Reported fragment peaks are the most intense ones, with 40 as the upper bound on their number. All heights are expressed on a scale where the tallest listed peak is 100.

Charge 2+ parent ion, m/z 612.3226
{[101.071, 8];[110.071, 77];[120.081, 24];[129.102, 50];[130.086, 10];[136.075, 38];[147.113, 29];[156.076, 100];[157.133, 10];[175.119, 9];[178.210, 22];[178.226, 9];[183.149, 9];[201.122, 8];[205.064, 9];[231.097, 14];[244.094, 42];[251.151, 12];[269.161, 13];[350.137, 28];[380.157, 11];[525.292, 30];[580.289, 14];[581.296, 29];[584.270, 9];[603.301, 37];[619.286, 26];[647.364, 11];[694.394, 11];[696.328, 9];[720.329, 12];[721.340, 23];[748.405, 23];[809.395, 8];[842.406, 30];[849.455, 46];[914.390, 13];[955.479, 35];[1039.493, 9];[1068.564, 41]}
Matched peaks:
156.08 → y1
269.16 → y2
647.36 → y5
748.41 → y6
849.46 → y7
525.29 → y9^2+
842.41 → b8
955.48 → b9
1068.56 → b10
251.15 → y2-18
244.09 → b3-18
696.33 → b7-18
201.12 → int. SL
101.07 → Imm-Q
110.07 → Imm-H
Candidate: SSSLTTHQIIH, probability 99%
Modified residues: none
Molecular formula: C52H86N16O18
Calculated mass: 1222.6306 Da
Precursor mass error: +0.0 ppm
Intensity explained: 51%
Observed mass: 1222.631 Da
Residues whose order the peaks leave open: S3-L4, H7-Q8

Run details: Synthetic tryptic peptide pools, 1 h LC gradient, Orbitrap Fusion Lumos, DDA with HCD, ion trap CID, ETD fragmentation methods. Experimental condition: run type: standard; material: synthetic tryptic peptide pool. Fragmentation was done with HCD. Source: synthetic peptides.